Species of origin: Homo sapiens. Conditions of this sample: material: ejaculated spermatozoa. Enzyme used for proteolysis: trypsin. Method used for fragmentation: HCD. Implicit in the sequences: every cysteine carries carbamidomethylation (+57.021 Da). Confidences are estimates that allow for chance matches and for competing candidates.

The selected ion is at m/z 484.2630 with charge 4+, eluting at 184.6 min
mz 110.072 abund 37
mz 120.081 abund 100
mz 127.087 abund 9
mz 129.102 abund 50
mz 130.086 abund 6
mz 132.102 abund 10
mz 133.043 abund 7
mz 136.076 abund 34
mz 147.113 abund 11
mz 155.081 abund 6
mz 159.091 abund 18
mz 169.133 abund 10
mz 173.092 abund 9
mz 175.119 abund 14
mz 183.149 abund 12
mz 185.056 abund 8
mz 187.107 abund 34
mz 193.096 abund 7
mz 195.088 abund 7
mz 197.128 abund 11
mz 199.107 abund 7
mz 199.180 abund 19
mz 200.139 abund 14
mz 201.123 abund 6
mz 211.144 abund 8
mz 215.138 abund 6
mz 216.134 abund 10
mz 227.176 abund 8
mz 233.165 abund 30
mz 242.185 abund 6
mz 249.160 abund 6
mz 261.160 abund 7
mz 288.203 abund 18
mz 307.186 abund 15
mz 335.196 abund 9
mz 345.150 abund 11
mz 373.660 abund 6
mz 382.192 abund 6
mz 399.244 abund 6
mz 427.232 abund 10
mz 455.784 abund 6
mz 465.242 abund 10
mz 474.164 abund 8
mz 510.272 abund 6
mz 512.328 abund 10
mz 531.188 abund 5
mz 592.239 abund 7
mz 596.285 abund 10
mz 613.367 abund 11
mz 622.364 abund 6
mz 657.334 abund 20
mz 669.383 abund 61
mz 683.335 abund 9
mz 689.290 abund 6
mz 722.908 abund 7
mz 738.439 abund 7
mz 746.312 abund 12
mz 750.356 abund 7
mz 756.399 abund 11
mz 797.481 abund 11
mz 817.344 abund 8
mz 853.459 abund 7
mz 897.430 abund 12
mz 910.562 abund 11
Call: FLDNGGSGYILKPHFLR 99%
Modified residues: none | Formula: C91H136N24O23 | Theoretical neutral mass: 1933.0210 Da | Cleavages seen: 9 of 16 | Source protein: 1-phosphatidylinositol 4,5-bisphosphate phosphodiesterase zeta-1 (PLCZ1, Q86YW0) | Position in protein: 449-465 | Species: Homo sapiens | Observed mass: 1933.023 Da | Order not fixed by the main ion series: F1-L2, D3-N4, G5-S7, G8-Y9, P13-F15
Ion assignments: 120.081 (Imm-F); 669.383 (y5); 110.072 (Imm-H); 136.076 (Imm-Y); 233.165 (a2); 199.180 (internal-IL-CO); 288.203 (y2); 175.119 (y1); 797.481 (y6); 910.562 (y7); 512.328 (y8 2+); 335.196 (y5 2+); 227.176 (internal-IL); 261.160 (b2); 722.908 (y13 2+); 455.784 (y7 2+); 622.364 (y10 2+); 399.244 (y6 2+); 242.185 (internal-LK)